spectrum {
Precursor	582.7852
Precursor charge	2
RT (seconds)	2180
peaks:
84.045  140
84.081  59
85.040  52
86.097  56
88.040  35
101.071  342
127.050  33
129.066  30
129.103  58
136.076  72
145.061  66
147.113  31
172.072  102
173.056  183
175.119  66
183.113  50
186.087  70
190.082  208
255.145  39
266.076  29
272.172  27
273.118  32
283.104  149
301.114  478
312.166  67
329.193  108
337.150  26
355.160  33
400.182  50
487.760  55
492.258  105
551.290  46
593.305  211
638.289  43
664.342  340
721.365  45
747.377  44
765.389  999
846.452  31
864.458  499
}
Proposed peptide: DGQVTATYGPR, firm, 99%
Modifications: none; Theoretical neutral mass: 1163.5571 Da; Mass error: -1.1 ppm; Bond coverage: 9 of 10; Species: Segatella baroniae; Measured neutral mass: 1163.556 Da
Fragment annotation:
84.045 → Q-NH3 immonium
88.040 → a1
101.071 → Q immonium
136.076 → Y immonium
145.061 → a2
173.056 → b2
175.119 → y1
186.087 → internal-GQ
255.145 → y2-NH3
272.172 → y2
273.118 → a3
283.104 → b3-H2O
301.114 → b3
312.166 → y3-NH3
329.193 → y3
400.182 → b4
487.760 → y9-H2O(2+)
492.258 → y4
593.305 → y5
664.342 → y6
747.377 → y7-H2O
765.389 → y7
846.452 → y8-H2O
864.458 → y8

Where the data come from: The sample comes from Segatella baroniae B14. Prevotella bryantii B14 was grown anaerobically with or without monensin (ethanol vehicle control) and sampled over 72 h for label-free proteomics. The design compares monensin-treated and control cultures across time points, with triplicate cultures. Experimental condition: strain: B14; material: cells; medium: M2-B. The digest was prepared with trypsin. Run on Q Exactive HF, fragmented with HCD.